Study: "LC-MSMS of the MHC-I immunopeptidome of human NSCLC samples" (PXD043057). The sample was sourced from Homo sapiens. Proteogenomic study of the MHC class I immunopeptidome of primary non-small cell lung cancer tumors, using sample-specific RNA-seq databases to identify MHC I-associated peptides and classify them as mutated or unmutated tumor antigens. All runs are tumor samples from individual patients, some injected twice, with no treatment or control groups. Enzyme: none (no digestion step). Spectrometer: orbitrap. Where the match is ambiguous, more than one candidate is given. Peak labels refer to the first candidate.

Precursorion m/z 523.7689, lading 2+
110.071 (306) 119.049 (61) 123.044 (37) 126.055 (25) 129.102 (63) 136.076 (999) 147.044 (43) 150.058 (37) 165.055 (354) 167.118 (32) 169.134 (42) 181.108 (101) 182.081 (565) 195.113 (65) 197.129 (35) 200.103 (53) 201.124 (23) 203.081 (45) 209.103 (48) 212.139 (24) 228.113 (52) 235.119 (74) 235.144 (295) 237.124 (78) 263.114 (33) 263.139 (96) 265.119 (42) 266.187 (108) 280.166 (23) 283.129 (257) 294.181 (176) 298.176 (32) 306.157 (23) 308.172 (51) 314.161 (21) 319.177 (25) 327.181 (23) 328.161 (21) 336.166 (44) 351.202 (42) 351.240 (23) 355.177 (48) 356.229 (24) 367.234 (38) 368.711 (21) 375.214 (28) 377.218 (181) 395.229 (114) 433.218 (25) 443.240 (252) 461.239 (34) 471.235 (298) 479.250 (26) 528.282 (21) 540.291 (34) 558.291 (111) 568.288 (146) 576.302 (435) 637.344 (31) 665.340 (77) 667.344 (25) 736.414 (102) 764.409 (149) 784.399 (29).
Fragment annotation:
y(1) +Y 182.081
y(2) +T 283.129
y(4) +PV 479.250
y(5) +P 576.302
y(7) +AH 784.399
b(2) +YV 263.139
b(4) +AH 471.235
b(5) +P 568.288
b(6) +P 665.340
b(7) +V 764.409
y(2)-H2O 265.119
y(4)-H2O 461.239
y(5)-H2O 558.291
a(2) 235.144
a(4) 443.240
a(5) 540.291
a(6) 637.344
a(7) 736.414
PP-CO internal 167.118
PV-CO internal 169.134
AH-CO internal 181.108
PP internal 195.113
PV internal 197.129
VT internal 201.124
AH internal 209.103
HP internal 235.119
PVT-H2O internal 280.166
PPV internal 294.181
PVT internal 298.176
AHP internal 306.157
VAH internal 308.172
PPVT internal 395.229
immonium H 110.071
immonium Y 136.076
Call: YVAHPPVTY (very strong, 99%)
PTMs: none
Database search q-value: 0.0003
From protein: Terminal nucleotidyltransferase 5C (TENT5C, Q5VWP2)
Stretches of unproven order: Y1-V2, A3-H4